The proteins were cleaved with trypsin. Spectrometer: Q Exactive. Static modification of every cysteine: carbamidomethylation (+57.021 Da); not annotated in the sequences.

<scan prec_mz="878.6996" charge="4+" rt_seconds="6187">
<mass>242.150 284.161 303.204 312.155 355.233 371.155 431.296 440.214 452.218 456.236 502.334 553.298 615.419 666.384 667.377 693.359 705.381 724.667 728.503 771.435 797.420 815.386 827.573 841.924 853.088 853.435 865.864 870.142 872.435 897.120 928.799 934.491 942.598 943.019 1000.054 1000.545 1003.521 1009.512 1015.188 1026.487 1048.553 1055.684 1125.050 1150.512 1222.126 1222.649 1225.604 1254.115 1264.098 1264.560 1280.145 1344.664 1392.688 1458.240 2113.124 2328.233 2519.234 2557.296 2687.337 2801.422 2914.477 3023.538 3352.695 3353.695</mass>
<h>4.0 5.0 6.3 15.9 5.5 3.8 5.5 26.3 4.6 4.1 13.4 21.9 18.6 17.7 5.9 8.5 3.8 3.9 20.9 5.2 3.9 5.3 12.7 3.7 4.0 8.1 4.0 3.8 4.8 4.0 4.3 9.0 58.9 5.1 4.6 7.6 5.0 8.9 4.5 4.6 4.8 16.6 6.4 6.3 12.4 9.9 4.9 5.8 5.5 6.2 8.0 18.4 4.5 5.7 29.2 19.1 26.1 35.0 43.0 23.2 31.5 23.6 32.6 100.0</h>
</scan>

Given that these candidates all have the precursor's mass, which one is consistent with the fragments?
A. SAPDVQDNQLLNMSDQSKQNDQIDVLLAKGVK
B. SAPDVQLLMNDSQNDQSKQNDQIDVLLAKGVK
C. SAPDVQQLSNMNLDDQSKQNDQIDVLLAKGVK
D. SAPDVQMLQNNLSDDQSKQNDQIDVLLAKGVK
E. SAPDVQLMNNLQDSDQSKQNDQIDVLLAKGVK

B, sequence SAPDVQLLMNDSQNDQSKQNDQIDVLLAKGVK.

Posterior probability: 0.99
Peak labels:
y3	303.204
y4	431.296
y5	502.334
y6	615.419
y7	728.503
y8	827.573
y9	942.598
y10	1055.684
y18++	1000.054
y19	2113.124
y21	2328.233
y22++	1222.126
y23	2557.296
y23+++	853.088
y24++	1344.664
y25	2801.422
y25+++	934.491
y26	2914.477
y30	3353.695
b4	371.155
y19-NH3++	1048.553
y25-NH3++	1392.688
b5-H2O	452.218
b7-H2O	693.359
int(QL)	242.150
int(PDV)	312.155
int(QLL)	355.233
int(PDVQ)	440.214
int(PDVQL)	553.298
int(PDVQLL)	666.384